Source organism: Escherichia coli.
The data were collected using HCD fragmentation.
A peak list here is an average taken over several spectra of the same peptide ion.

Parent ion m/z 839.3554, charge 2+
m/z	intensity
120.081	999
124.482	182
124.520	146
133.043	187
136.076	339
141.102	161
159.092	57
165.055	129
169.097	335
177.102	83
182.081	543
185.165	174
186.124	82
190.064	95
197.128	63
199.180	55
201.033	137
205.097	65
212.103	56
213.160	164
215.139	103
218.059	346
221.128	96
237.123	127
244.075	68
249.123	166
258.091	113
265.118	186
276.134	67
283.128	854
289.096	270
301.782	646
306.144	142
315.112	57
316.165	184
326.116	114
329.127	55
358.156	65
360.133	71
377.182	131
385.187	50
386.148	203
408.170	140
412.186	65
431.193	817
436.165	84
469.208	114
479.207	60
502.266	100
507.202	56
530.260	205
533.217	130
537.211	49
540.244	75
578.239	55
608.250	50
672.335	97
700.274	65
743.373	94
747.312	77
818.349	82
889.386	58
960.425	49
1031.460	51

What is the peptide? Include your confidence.
1. GC[+57.0215]PAFDVAAAC[+57.0215]AGFTY [99%]

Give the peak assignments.
120.081	immonium F
283.128	y2
431.193	internal PAFD
182.081	y1
218.059	b2
136.076	immonium Y
169.097	internal PA
289.096	internal C[+57.0215]AG
530.260	internal PAFDV
386.148	b4
133.043	immonium C(cam)
265.118	y2-H2O
316.165	internal PAF
249.123	internal FT
141.102	internal PA-CO
306.144	internal GFT
377.182	internal AGFT
533.217	b5
469.208	y4-H2O
258.091	internal C[+57.0215]P
221.128	internal FT-CO
190.064	a2
436.165	internal C[+57.0215]AGF
177.102	internal GF-CO
818.349	b8
747.312	b7
540.244	y5-H2O
360.133	internal AC[+57.0215]AG
276.134	internal AGF
205.097	internal GF
412.186	y3-H2O
358.156	a4
700.274	y6-H2O
889.386	b9
315.112	b3
329.127	internal C[+57.0215]PA
960.425	b10